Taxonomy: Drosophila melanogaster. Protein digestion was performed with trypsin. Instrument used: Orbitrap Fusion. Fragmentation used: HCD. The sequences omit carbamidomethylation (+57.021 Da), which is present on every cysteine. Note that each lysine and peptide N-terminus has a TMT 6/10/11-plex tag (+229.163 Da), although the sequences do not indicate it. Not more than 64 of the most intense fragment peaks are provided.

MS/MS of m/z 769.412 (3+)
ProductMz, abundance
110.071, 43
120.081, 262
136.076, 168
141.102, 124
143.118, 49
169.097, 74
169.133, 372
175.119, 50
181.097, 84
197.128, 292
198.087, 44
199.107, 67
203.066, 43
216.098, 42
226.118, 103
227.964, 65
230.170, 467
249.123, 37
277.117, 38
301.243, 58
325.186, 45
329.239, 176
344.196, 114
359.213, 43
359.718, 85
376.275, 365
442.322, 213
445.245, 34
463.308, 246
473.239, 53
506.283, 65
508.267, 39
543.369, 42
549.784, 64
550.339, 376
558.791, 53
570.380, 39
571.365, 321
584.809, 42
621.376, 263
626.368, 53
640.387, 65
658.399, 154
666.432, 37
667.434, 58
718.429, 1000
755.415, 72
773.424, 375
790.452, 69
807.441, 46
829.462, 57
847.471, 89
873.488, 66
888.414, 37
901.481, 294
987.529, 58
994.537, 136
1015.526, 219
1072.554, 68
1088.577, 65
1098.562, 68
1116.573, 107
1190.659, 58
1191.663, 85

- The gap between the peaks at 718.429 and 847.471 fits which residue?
  A residue mass of 129.043, that of glutamate (E), matches the observed gap of 129.042.

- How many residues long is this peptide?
  A total of 17 residues.

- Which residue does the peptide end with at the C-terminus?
  Lysine, i.e. K.

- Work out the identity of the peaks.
  376.28,y1
463.31,y2
550.34,y3
621.38,y4
718.43,y5
359.72,y5^2
847.47,y6
994.54,y7
1190.66,y9
329.24,b1
442.32,b2
571.37,b3
658.40,b4
773.42,b5
901.48,b6
1015.53,b7
1116.57,b8
829.46,y6-H2O
640.39,b4-H2O
755.42,b5-H2O
1098.56,b8-H2O
301.24,a1
543.37,a3
873.49,a6
987.53,a7
1088.58,a8
141.10,internal PA-CO
169.10,internal PA
169.13,internal PV-CO
181.10,internal TP-H2O
197.13,internal PV
198.09,internal NT-H2O
199.11,internal TP
203.07,internal SD
216.10,internal NT
249.12,internal FE-CO
277.12,internal FE
344.20,internal PVF
445.25,internal TPVF
473.24,internal PVFE
120.08,Imm-F
230.17,tag ion
1191.66,y9+i

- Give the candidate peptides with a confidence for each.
  VLESDQNTPVFEPASSK
Match confidence: 0.99

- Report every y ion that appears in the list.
  y1, y2, y3, y4, y5, y6, y7 and y9.

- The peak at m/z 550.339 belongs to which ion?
  It is y3 at m/z 550.339: the last 3 residues (SSK), charge 1+.

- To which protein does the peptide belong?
  Tripeptidyl-peptidase 2 (TppII, Q9V6K1), residues 742 to 758.

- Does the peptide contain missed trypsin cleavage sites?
  None were missed.